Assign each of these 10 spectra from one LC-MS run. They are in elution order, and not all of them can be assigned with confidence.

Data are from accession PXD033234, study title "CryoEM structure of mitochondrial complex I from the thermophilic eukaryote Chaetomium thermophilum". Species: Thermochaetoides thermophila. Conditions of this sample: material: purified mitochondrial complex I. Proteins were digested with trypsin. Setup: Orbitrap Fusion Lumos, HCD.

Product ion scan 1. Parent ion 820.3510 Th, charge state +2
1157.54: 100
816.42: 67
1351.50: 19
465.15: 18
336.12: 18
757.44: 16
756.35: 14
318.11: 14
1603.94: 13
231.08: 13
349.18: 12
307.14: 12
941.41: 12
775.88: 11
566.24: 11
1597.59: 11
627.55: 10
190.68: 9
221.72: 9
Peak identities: y10 = 1157.54, y7 = 816.42, b4-H2O = 465.15, b3 = 336.12, b3-H2O = 318.11, y3 = 349.18
Proposed sequence: SM[+15.9949]TM[+15.9949]PEDPQIESSR, 90%
Modifications: oxidation on M2 and oxidation on M4
Share of listed intensity explained: 59%
Precursor neutral mass: 1638.687 Da
Order not fixed by the main ion series: S1-T3, P5-D7, P8-E11, S12-R14

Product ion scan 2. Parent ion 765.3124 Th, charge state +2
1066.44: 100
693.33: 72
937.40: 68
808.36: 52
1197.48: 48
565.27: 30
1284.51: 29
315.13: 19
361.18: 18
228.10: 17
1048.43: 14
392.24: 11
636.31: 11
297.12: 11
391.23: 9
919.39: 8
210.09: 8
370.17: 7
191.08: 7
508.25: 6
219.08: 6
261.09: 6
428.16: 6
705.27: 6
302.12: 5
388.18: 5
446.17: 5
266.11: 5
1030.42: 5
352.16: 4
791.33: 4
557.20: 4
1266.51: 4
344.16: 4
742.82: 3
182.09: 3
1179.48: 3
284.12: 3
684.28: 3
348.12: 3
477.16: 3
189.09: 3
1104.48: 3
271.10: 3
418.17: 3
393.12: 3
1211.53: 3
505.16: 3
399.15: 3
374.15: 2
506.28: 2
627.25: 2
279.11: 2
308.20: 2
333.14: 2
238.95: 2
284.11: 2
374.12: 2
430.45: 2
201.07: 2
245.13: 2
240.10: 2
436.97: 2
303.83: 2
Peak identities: y10 = 1066.44, y7 = 693.33, y9 = 937.40, y8 = 808.36, y11 = 1197.48, y5 = 565.27, y12 = 1284.51, b4-H2O = 315.13, y3 = 361.18, b3-H2O = 228.10, y10-H2O = 1048.43, y6 = 636.31, y9-H2O = 919.39, int. SM-CO = 191.08, y4 = 508.25, int. SM = 219.08, int. ME = 261.09, b5-H2O = 446.17, y8-NH3 = 791.33, y12-H2O = 1266.51, y3-NH3 = 344.16, y11-H2O = 1179.48, y13-H2O^2 = 684.28, int. SME = 348.12, int. SMEE = 477.16, int. ST = 189.09, int. MEED = 505.16, b4 = 333.14, int. EED = 374.12, int. SM-H2O = 201.07
Proposed sequence: GSTSMEEDGAGFGER, 99%
Modifications: none
Share of listed intensity explained: 80%
Precursor neutral mass: 1528.610 Da
Order not fixed by the main ion series: G1-T3, G13-R15

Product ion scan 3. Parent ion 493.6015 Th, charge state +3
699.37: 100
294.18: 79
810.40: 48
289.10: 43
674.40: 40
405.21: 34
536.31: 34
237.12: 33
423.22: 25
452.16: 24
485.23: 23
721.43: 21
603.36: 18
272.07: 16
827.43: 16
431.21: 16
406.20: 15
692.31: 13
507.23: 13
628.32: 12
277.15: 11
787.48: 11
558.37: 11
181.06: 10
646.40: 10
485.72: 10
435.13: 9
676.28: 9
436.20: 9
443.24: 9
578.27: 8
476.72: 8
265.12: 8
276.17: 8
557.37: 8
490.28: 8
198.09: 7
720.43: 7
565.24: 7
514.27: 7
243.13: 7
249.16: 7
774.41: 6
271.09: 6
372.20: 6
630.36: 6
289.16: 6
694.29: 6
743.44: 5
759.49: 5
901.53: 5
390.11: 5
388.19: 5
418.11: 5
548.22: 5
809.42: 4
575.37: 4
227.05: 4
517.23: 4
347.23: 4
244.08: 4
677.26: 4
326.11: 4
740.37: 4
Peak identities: b6 = 674.40, b5 = 603.36, y7 = 692.31, y5 = 507.23, y7-CH4SO = 628.32, b7 = 787.48, a6 = 646.40, y4 = 436.20, y5-CH4SO = 443.24, y6 = 578.27, b4 = 490.28, y6-CH4SO = 514.27, y4-CH4SO = 372.20, y3 = 289.16, a7 = 759.49, b8 = 901.53, a5 = 575.37
Proposed sequence: RYLGLALNAAM[+15.9949]GGR, 90%
Modifications: oxidation on M11
Share of listed intensity explained: 20%
Precursor neutral mass: 1477.783 Da
Order not fixed by the main ion series: R1-G4, G12-R14
Further peaks fit a co-eluting peptide: C[+57.0215]QYLEFK, charge 2, m/z 494.23; its peaks: b2 = 289.10, y2 = 294.18, y3 = 423.22, b3 = 452.16, y4 = 536.31, b4 = 565.24, b5 = 694.29, y5 = 699.37, y6 = 827.43

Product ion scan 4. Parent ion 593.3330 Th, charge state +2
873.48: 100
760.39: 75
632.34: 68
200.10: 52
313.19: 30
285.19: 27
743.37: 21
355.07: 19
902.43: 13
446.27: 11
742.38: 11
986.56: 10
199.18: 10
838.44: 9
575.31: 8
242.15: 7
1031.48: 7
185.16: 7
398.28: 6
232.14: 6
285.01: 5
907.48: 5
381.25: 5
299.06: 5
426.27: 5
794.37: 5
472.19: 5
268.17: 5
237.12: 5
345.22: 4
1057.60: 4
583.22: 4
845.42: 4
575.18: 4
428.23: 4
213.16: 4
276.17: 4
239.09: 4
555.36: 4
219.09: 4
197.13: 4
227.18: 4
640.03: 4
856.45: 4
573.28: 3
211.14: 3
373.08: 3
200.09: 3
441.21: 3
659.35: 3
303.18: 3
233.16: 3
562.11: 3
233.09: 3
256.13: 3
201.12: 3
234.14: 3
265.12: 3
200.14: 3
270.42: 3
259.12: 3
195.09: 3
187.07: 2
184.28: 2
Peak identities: y8 = 873.48, y7 = 760.39, y6 = 632.34, b3 = 200.10, b4 = 313.19, a4 = 285.19, y7-NH3 = 743.37, y4 = 446.27, y7-H2O = 742.38, y9 = 986.56, int. IL-CO = 199.18, y5 = 575.31, int. LQ = 242.15, a5 = 398.28, y2 = 232.14, b5 = 426.27, y3 = 345.22, y10 = 1057.60, int. IL = 227.18, y8-NH3 = 856.45, int. GE = 187.07
Proposed sequence: GAAILQGETLGR, 99%
Modifications: none
Share of listed intensity explained: 70%
Precursor neutral mass: 1184.651 Da
Order not fixed by the main ion series: G1-A2, G11-R12

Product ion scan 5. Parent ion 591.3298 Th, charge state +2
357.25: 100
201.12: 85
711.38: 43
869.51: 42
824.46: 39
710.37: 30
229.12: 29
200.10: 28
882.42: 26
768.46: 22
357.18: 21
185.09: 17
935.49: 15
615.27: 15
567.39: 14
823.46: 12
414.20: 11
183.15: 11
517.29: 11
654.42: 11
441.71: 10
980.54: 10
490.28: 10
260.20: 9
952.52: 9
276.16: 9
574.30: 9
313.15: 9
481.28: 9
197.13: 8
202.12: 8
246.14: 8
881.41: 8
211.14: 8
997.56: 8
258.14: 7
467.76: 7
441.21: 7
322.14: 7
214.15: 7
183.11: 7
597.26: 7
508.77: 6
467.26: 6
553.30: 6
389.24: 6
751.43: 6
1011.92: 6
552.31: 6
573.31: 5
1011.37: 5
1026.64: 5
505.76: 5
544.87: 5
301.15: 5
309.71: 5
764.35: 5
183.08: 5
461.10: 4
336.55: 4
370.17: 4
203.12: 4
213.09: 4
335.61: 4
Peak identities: y3 = 357.25, y8 = 869.51, y7 = 768.46, b2 = 185.09, b6 = 615.27, y5 = 567.39, b4 = 414.20, y6 = 654.42, y9-NH3 = 980.54, y9-H2O^2 = 490.28, y2 = 260.20, b3 = 313.15, y9 = 997.56, b6-H2O = 597.26, y7-NH3 = 751.43, int. AQT = 301.15
Proposed sequence: [+42.0106]-AAQTNSPIPLK, 99%
Modifications: acetylation on the N-terminus
Share of listed intensity explained: 34%
Precursor neutral mass: 1180.645 Da
Order not fixed by the main ion series: A1-A2, P7-I8, L10-K11

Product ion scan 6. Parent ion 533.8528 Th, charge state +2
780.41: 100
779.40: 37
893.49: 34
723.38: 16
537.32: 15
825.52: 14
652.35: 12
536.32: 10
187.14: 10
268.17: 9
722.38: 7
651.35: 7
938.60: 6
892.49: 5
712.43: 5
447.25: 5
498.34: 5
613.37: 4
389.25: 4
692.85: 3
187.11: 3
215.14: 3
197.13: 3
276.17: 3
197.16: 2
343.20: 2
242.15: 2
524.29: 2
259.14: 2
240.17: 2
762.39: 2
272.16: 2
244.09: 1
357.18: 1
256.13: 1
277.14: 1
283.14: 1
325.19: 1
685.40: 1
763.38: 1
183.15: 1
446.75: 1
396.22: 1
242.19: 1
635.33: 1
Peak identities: y7 = 825.52, y8 = 938.60, y6 = 712.43, y4 = 498.34, y5 = 613.37, b2 = 242.19
Proposed sequence: KILVDLPLR, 90%
Modifications: none
Share of listed intensity explained: 10%
Precursor neutral mass: 1065.691 Da
Order not fixed by the main ion series: L6-R9
Further peaks fit a co-eluting peptide: ATIGADFLTR, charge 2, m/z 532.79; its peaks: y2 = 276.17, b4 = 343.20, y3 = 389.25, y4 = 536.32, y5 = 651.35, y6 = 722.38, y7 = 779.40, y8 = 892.49

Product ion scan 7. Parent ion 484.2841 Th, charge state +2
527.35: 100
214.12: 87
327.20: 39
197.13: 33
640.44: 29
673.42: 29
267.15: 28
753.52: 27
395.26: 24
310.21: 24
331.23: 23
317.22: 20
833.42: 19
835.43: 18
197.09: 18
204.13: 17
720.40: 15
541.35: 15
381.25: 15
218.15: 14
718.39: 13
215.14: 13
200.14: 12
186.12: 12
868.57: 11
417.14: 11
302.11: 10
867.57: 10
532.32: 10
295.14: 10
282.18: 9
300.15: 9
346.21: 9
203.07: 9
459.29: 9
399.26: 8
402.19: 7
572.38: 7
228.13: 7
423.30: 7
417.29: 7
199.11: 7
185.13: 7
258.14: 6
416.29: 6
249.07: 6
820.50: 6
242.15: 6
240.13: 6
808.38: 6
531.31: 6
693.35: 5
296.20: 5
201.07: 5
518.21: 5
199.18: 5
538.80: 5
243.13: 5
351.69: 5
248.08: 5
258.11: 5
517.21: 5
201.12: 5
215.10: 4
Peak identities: y6 = 673.42, a2 = 267.15, b2 = 295.14, y3 = 346.21, y4 = 459.29, y5 = 572.38, y2-NH3 = 258.14, y7 = 820.50
Proposed sequence: FFTLLAQK, 90%
Modifications: none
Share of listed intensity explained: 11%
Precursor neutral mass: 966.554 Da
Order not fixed by the main ion series: A6-K8
Further peaks fit a co-eluting peptide: VNLIPVIAK, charge 2, m/z 483.82; its peaks: b2 = 214.12, y2 = 218.15, b3 = 327.20, y3 = 331.23, y5 = 527.35, y6 = 640.44, y7 = 753.52, y8 = 867.57

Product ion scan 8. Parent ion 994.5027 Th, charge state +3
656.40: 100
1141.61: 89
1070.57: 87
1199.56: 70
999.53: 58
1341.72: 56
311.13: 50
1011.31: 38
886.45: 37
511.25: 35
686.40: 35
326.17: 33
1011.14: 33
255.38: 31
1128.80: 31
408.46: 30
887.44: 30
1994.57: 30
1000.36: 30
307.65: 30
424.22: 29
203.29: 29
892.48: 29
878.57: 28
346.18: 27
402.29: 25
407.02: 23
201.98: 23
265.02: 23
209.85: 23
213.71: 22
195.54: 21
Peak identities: y6 = 656.40, y11 = 1141.61, y10 = 1070.57, b12 = 1199.56, y9 = 999.53, y13 = 1341.72, y8 = 886.45, int. PVE = 326.17
Proposed sequence: VTNAEGQVEEAAPGSSLSLAAIDDPVELAK, 60%; else another sequence or form, 40%
Precursor neutral mass: 2980.486 Da

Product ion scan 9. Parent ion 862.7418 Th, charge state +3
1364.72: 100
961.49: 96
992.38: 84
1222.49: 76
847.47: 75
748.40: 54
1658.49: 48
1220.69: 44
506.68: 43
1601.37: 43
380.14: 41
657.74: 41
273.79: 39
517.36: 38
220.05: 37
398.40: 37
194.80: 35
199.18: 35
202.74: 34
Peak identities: y12 = 1364.72, b9 = 992.38, b11 = 1222.49, y8 = 847.47, y7 = 748.40
Proposed sequence: TPEEEGGEYMVFEQLVAEAAMKK, 60%; else another sequence or form, 40%
Precursor neutral mass: 2585.204 Da

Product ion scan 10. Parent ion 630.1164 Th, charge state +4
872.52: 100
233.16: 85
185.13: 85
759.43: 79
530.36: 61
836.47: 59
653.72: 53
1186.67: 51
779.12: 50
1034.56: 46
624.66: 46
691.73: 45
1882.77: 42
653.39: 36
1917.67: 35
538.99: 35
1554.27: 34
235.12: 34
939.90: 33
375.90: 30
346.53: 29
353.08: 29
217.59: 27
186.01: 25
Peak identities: y8 = 872.52, b2 = 185.13, y7 = 759.43, y5 = 530.36, y18^3 M+1 = 653.72, y11 = 1186.67, y19^3 = 691.73, y18^3 = 653.39
Proposed sequence: AIFLDPHLLPTLTNVLNDAKAIK, 90%
Modifications: none
Share of listed intensity explained: 44%
Precursor neutral mass: 2516.436 Da
Order not fixed by the main ion series: A1-I2, F3-L4, P6-L12, T13-V15, N17-D18, A19-K23